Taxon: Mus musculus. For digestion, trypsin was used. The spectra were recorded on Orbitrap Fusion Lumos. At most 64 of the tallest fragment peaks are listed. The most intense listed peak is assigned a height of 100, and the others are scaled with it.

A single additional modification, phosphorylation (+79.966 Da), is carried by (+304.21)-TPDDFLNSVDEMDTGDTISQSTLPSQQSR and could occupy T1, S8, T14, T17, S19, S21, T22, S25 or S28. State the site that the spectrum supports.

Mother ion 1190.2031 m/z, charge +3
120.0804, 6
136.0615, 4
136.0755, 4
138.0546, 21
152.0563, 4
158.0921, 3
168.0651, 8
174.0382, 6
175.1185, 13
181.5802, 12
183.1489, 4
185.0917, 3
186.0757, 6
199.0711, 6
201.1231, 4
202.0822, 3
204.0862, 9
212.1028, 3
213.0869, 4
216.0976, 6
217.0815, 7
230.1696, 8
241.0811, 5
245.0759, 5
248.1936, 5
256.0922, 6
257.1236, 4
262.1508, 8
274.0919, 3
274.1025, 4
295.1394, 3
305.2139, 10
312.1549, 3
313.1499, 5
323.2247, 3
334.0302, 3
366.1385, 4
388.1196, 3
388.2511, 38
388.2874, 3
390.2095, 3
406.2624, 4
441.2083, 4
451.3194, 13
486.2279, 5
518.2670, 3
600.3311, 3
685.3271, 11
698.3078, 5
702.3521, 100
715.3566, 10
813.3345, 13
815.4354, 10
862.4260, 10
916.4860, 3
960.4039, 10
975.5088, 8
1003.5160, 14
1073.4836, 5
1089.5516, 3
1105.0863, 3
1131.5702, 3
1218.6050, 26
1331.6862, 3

The modification must be on T1, not on S8, to fit b1 at 486.2279, b4 at 813.3345 and b5 at 960.4039. The assignment to T1 agrees with b1 at 486.2279, b4 at 813.3345 and b5 at 960.4039, while the assignment to T14 does not. b1 at 486.2279, b4 at 813.3345 and b5 at 960.4039 can be explained by T1 but not by T17. Site = T1; peptide = (+304.21)-T(+79.97)PDDFLNSVDEMDTGDTISQSTLPSQQSR.

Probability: 99%
Fragment matches: 175.1185 (y1), 262.1508 (y2), 390.2095 (y3), 518.2670 (y4), 702.3521 (y6), 815.4354 (y7), 916.4860 (y8), 1003.5160 (y9), 1131.5702 (y10), 1218.6050 (y11), 1331.6862 (y12), 486.2279 (b1), 698.3078 (b3), 813.3345 (b4), 960.4039 (b5), 1073.4836 (b6), 158.0921 (y1-NH3), 685.3271 (y6-NH3), 600.3311 (b3-H3PO4), 715.3566 (b4-H3PO4), 862.4260 (b5-H3PO4), 975.5088 (b6-H3PO4), 1089.5516 (b7-H3PO4), 185.0917 (PS internal), 199.0711 (DT-H2O internal), 201.1231 (IS internal), 202.0822 (NS internal), 213.0869 (PD internal), 216.0976 (SQ internal), 217.0815 (DT internal), 245.0759 (DE internal), 256.0922 (DTG-H2O internal), 257.1236 (QQ internal), 274.1025 (DTG internal), 295.1394 (PSQ-H2O internal), 313.1499 (PSQ internal), 441.2083 (PSQQ internal), 120.0804 (F immonium), 305.2139 (intact tag)